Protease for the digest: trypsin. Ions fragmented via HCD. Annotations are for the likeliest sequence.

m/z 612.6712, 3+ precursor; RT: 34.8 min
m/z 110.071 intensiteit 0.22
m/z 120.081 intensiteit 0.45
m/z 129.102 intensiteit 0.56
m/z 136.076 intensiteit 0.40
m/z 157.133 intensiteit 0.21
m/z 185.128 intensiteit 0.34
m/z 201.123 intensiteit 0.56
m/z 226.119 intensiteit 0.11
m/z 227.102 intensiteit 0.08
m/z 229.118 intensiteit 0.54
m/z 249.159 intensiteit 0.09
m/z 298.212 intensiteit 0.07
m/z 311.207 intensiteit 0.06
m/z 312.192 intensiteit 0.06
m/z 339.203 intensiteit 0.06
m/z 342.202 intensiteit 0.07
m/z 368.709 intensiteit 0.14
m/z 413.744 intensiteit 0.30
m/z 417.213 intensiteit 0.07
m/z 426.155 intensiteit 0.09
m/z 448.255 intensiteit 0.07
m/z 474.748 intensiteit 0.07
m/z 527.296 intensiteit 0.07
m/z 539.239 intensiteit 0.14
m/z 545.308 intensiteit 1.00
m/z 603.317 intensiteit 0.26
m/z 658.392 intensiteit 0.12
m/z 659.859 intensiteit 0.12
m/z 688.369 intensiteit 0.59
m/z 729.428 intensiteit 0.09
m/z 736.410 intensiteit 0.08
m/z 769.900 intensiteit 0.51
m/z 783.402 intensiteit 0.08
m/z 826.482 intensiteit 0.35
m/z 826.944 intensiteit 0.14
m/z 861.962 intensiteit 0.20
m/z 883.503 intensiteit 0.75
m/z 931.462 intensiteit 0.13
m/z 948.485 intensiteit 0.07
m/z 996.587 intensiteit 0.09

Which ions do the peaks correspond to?
y(5) 736.410
y(5)(2+) 368.709
y(7) 948.485
y(7)(2+) 474.748
y(10)(2+) 603.317
y(11)(2+) 659.859
y(12)(2+) 688.369
y(13)(2+) 769.900
y(15)(2+) 861.962
b(2) 185.128
b(3) 298.212
y(6)-H2O(2+) 417.213
y(7)-NH3 931.462
a(2) 157.133
imm Y 136.076

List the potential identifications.
IALYGLGSIPDERLYR
Estimated probability: 0.99

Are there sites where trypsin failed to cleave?
Yes; the enzyme missed 1, after R13.

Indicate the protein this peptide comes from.
Double-strand break repair protein MRE11 (MRE11, P49959), residues 176 to 191.